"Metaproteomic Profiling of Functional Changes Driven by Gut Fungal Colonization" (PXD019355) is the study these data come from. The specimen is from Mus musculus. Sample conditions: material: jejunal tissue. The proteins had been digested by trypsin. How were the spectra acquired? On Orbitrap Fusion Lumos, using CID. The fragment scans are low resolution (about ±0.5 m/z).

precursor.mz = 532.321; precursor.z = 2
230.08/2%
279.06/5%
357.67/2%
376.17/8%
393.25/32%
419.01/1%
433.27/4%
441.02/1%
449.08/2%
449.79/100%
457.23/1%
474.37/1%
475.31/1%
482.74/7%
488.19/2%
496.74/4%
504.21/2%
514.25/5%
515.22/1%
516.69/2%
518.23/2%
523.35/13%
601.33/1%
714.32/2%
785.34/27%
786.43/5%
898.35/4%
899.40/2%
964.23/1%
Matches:
* [TMT6plex]-GAVGSLALF, very high, 99%
Modifications: a TMT 6/10/11-plex tag on the N-terminus
Chemical formula: C47[13C]4H83N10[15N]O13
Calculated monoisotopic mass: 1062.6276 Da
Cleavages seen: 5 of 8
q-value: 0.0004
Protein match: Glutathione S-transferase 3, mitochondrial (Mgst3, Q9CPU4)
Protein positions: 115-123
Taxon: Mus musculus
Observed mass: 1062.627 Da
Peptide ends: one end was not made by the enzyme
Assigned peaks: {"279.06": "y2", "457.23": "b3", "514.25": "b4", "714.32": "b6", "785.34": "b7", "898.35": "b8", "523.35": "parent-H2O++", "515.22": "b4 iso1", "786.43": "b7 iso1", "899.40": "b8 iso1"}